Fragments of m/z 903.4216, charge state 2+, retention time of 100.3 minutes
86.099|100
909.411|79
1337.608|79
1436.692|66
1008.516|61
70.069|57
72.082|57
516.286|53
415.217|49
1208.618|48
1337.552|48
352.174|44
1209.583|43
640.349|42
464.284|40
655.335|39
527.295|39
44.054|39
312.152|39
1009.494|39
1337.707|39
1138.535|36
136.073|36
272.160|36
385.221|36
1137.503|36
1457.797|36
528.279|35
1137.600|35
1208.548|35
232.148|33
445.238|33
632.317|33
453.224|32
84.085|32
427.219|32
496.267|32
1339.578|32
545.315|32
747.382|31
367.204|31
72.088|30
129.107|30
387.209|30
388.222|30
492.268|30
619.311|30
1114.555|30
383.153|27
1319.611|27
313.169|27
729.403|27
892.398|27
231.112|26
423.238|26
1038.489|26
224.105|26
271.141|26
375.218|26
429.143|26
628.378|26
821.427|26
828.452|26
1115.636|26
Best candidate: GNPTVEAEVYTEAGGVGR 99%
Modifications: none
Molecular formula: C76H120N22O29
Calculated monoisotopic mass: 1804.8592 Da
Matched intensity: 32%
Backbone bonds with an ion: 10 of 17
Species: Limosilactobacillus reuteri
Precursor neutral mass: 1804.829 Da
Residues whose order the peaks leave open: G1-T4, Y10-E12, G15-V16, G17-R18
Fragment assignments:
- 909.411: y9
- 1337.608: y13
- 1436.692: y14
- 1008.516: y10
- 72.082: Imm-V
- 516.286: y6
- 1208.618: y12
- 352.174: b4-H2O
- 136.073: Imm-Y
- 1137.503: y11
- 232.148: y2
- 445.238: y5
- 427.219: int PTVE
- 388.222: y4
- 1319.611: y13-H2O
- 892.398: y9-NH3
- 271.141: int GGVG

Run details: Experimental condition: organism: Lactobacillus reuteri; strain: ATCC 23272; material: cell pellet; time: 60 h growth; medium: MRS broth, anaerobic. Peptides were produced with trypsin as the protease. Acquired on TripleTOF 5600.